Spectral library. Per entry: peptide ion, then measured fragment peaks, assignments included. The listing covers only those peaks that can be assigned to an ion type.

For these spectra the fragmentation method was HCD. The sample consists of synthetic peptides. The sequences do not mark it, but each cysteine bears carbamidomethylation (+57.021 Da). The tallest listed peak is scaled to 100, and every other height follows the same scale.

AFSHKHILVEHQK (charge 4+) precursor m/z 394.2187
110.071(6) [immonium H]
120.081(18) [immonium F]
129.102(5) [y1-H2O+]
147.113(2) [y1+]
191.118(32) [a2+]
206.619(2) [y3++]
219.113(8) [b2+]
225.098(3) [internal SH]
258.144(2) [y2-NH3+]
275.173(3) [y2+]
335.195(8) [y8+++]
339.696(2) [y11++++]
345.676(3) [b6-H2O++]
368.212(3) [y6-H2O++]
376.461(11) [y12++++]
376.712(10) [y12++++ M+1]
388.217(6) [b10+++]
389.720(19) [prec-H2O++++]
389.969(15) [prec-H2O++++ M+1]
411.225(3) [b7++]
412.231(5) [y3+]
423.579(11) [y10+++]
433.757(6) [y7++]
452.590(100) [y11+++]
467.767(3) [b8++]
501.613(45) [y12+++]
566.336(5) [y9++]
571.296(3) [b5+]
581.823(2) [b10++]
634.864(2) [y10++]
640.342(12) [y5+]
753.425(6) [y6+]
Conf.: 99%

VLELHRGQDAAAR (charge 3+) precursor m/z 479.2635
175.119(1) [y1+]
185.165(23) [a2+]
213.160(18) [b2+]
243.134(1) [internal LE]
342.202(6) [b3+]
365.534(2) [y10+++]
374.726(1) [b6++]
388.230(3) [y4+]
408.546(10) [y11+++]
422.722(6) [y8++]
446.241(27) [y12+++]
473.588(11) [prec-NH3+++]
491.252(23) [y9++]
524.781(2) [b9++]
547.795(25) [y10++]
592.346(1) [b5+]
595.814(1) [b11++]
603.309(4) [y11-H2O++]
612.316(100) [y11++]
631.315(2) [y6+]
668.858(20) [y12++]
688.331(2) [y7+]
Conf.: 99%

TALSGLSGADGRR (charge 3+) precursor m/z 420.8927
145.097(19) [a2+]
173.092(21) [b2+]
175.119(2) [y1+]
194.624(1) [y3++]
201.123(4) [internal LS]
286.176(3) [b3+]
359.682(2) [y7++]
363.532(3) [y11+++]
373.210(1) [b4+]
388.244(2) [y3+]
414.889(7) [prec-H2O+++]
416.223(2) [y8++]
444.736(16) [y9++]
479.248(1) [y10-H2O++]
479.742(1) [y10-NH3++]
488.252(61) [y10++]
535.790(2) [y11-H2O++]
544.794(100) [y11++]
580.313(13) [y12++]
701.336(1) [y7-NH3+]
Conf.: 99%